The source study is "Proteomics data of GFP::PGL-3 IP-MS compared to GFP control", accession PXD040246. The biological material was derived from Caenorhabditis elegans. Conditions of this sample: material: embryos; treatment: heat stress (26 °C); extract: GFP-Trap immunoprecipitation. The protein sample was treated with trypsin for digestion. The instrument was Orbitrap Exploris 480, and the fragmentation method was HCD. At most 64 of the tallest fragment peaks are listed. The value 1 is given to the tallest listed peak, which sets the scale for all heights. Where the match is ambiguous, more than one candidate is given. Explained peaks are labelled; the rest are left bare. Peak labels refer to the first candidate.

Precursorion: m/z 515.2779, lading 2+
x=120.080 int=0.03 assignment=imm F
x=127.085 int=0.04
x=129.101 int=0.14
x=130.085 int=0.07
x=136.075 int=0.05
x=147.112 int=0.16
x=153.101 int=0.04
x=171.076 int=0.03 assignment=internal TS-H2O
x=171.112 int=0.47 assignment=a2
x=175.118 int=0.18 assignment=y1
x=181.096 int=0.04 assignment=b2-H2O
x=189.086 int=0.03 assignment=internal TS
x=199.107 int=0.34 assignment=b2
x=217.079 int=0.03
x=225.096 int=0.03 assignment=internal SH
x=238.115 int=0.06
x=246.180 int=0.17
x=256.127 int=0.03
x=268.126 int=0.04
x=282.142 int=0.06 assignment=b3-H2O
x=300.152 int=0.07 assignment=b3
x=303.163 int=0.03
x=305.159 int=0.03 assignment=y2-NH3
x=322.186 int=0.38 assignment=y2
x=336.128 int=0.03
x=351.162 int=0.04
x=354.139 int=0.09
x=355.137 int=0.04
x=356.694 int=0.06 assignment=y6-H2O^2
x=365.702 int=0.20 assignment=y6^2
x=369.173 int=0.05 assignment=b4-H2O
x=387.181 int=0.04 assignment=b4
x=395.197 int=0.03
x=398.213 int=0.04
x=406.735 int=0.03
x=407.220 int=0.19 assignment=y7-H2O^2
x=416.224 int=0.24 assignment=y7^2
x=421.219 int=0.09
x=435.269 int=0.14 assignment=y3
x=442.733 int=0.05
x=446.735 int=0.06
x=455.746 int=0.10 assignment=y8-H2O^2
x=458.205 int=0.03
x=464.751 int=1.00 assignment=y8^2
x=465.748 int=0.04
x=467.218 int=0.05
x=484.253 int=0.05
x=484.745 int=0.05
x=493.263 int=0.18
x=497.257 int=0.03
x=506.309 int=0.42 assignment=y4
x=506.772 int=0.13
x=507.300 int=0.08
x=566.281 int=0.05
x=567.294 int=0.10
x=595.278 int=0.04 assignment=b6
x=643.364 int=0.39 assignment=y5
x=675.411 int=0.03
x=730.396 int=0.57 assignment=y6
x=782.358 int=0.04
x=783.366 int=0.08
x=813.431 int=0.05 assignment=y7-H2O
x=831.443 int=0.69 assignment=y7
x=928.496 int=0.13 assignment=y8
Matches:
* TPTSHAIFR (confident)
Modifications: none; Monoisotopic mass: 1028.5403 Da; Precursor error: +0.9 ppm; Matched intensity: 72%; Bonds covered: 8 of 8; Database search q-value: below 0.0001; Species: Caenorhabditis elegans